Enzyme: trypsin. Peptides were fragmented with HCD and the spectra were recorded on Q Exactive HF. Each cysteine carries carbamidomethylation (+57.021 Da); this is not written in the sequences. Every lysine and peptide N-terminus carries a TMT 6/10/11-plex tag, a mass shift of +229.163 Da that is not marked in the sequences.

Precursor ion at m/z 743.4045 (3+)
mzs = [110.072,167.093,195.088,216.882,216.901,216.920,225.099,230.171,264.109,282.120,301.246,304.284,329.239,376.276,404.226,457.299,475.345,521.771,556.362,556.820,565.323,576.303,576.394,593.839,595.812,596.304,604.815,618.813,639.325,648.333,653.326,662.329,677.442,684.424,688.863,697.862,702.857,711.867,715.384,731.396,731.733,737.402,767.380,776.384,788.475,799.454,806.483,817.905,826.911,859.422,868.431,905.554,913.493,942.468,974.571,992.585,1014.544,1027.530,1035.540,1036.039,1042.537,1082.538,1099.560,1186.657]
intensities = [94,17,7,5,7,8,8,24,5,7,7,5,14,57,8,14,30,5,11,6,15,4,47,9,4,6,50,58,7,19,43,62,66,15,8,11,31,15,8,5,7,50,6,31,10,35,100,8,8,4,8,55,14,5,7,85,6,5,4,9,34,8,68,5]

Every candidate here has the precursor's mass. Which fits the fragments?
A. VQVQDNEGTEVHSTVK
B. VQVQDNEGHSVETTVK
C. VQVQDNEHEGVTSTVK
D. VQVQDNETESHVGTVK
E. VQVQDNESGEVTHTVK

It is B, VQVQDNEGHSVETTVK. Matched b and y ions per candidate: 16 for A, 24 for B, 14 for C, 14 for D and 14 for E.

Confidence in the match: 0.99
Annotated peaks:
| m/z | ion |
|---|---|
| 376.276 | y1 |
| 475.345 | y2 |
| 576.394 | y3 |
| 677.442 | y4 |
| 806.483 | y5 |
| 905.554 | y6 |
| 992.585 | y7 |
| 565.323 | y8^2 |
| 1186.657 | y9 |
| 593.839 | y9^2 |
| 715.384 | y11^2 |
| 329.239 | b1 |
| 457.299 | b2 |
| 556.362 | b3 |
| 684.424 | b4 |
| 799.454 | b5 |
| 913.493 | b6 |
| 1042.537 | b7 |
| 1099.560 | b8 |
| 618.813 | b9^2 |
| 662.329 | b10^2 |
| 711.867 | b11^2 |
| 776.384 | b12^2 |
| 826.911 | b13^2 |
| 788.475 | y5-H2O |
| 974.571 | y7-H2O |
| 1082.538 | b8-NH3 |
| 653.326 | b10-H2O^2 |
| 702.857 | b11-H2O^2 |
| 767.380 | b12-H2O^2 |
| 817.905 | b13-H2O^2 |
| 868.431 | b14-H2O^2 |
| 301.246 | a1 |
| 1014.544 | a7 |
| 737.402 | parent-H2O^3 |
| 167.093 | int. GH-CO |
| 195.088 | int. GH |
| 225.099 | int. HS |
| 264.109 | int. GHS-H2O |
| 282.120 | int. GHS |
| 110.072 | Imm-H |
| 230.171 | intact tag |